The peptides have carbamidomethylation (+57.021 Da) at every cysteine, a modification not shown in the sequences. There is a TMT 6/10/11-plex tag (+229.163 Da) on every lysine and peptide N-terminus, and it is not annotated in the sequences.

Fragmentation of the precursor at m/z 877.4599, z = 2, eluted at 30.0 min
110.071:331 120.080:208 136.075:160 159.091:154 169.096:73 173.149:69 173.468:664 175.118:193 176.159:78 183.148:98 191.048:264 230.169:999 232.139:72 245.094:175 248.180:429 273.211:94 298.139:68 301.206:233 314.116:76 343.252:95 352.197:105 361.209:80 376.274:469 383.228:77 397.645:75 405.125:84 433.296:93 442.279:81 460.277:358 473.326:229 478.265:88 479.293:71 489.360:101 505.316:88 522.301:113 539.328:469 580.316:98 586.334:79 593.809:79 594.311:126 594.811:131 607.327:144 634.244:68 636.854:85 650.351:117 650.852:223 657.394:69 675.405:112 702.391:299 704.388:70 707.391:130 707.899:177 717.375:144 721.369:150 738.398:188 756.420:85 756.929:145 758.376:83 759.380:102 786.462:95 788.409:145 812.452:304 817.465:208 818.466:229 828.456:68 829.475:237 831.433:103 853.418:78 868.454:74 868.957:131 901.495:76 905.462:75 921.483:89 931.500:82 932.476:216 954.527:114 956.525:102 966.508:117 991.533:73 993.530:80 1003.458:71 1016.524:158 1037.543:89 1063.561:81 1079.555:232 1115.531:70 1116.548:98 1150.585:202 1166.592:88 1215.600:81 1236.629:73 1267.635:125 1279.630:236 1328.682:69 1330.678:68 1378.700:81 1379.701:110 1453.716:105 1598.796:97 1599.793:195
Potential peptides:
- AWTEALDW(+31.99)SGK (90%)
Modifications: dioxidation on W8; Elemental formula: C74[13C]8H122N16[15N]2O24; Theoretical neutral mass: 1752.9088 Da; Precursor mass error: -2.1 ppm; Explained intensity: 25%; Protein: Carboxypeptidase (CTHT_0026440, G0S6J5); Taxon: Chaetomium thermophilum; Precursor neutral mass: 1752.905 Da
Ions assigned:
immonium W 159.091
cleaved tag 230.169
a(1) 273.211
b(1) 301.206
y(1) 376.274
y(2) 433.296
b(4) 717.375
y(4)-NH3 721.369
y(4) 738.398
b(5) 788.409
y(5) 853.418
p-H2O²⁺ 868.454
p-H2O²⁺+i 868.957
b(6) 901.495
y(6) 966.508
b(7) 1016.524
y(7) 1037.543
y(8) 1166.592
y(9) 1267.635
y(10) 1453.716

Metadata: The sample analysed here came from Thermochaetoides thermophila. The sample: strain: CGMCC 3.17990; material: mycelium; medium: CCM medium; time: 3 days growth; temperature: 30, 50 and 55 °C mixed in one TMT set; fraction: 7. Proteolytic enzyme: trypsin. The mass spectrometer used was Q Exactive Plus, with HCD as the fragmentation method.